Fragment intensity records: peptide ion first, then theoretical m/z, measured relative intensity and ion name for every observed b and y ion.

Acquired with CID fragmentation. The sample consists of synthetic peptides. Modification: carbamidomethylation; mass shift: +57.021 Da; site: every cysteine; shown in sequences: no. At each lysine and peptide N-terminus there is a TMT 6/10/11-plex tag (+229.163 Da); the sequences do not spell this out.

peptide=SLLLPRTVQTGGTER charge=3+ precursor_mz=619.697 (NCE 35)
175.119  5 y1
231.619  2 y4^2
304.162  2 y2
317.202  11 b1
430.286  17 b2
455.308  24 b6^2
462.231  5 y4
505.832  6 b7^2
519.252  19 y5
543.370  56 b3
552.791  3 y10^2
555.366  10 b8^2
601.318  13 y11^2
656.454  76 b4
657.860  27 y12^2
669.919  11 b10^2
698.430  17 b11^2
714.402  25 y13^2
726.940  32 b12^2
748.358  22 y7
753.507  2 b5
770.944  17 y14^2
777.464  24 b13^2
841.986  100 b14^2
847.427  14 y8
909.608  2 b6
948.474  24 y9

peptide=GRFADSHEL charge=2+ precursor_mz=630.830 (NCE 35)
243.121  2 y4^2
331.203  1 b4^2
336.153  1 y6^2
388.716  40 b5^2
398.203  3 y3
432.232  4 b6^2
443.293  3 b2
485.235  30 y4
487.738  9 y8^2
500.762  53 b7^2
565.283  100 b8^2
590.361  2 b3
600.262  5 y5
661.398  3 b4
671.299  1 y6
776.425  61 b5
818.368  2 y7
863.457  4 b6
1000.516  3 b7

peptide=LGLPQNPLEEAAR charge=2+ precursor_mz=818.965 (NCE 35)
317.193  4 y3
343.254  14 b1
400.276  32 b2
446.236  6 y4
513.360  43 b3
514.262  6 y9^2
562.788  2 y10^2
575.278  2 y5
688.362  1 y6
738.471  8 b5
785.415  16 y7
852.514  19 b6
899.458  5 y8
1027.517  2 y9
1062.651  4 b8
1124.569  100 y10
1191.693  10 b9
1237.654  5 y11
1294.675  25 y12
1320.736  6 b10
1391.773  1 b11
1462.810  6 b12

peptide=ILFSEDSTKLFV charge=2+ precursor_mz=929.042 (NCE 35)
343.254  33 b1
456.338  23 b2
584.327  14 y8^2
603.407  18 b3
690.439  7 b4
735.497  8 y4
740.427  45 b9^2
796.969  100 b10^2
819.481  15 b5
836.544  6 y5
870.503  60 b11^2
923.576  9 y6
934.508  22 b6
1021.540  5 b7
1038.603  14 y7
1122.588  3 b8
1167.646  9 y8
1254.678  25 y9
1401.746  23 y10
1514.830  28 y11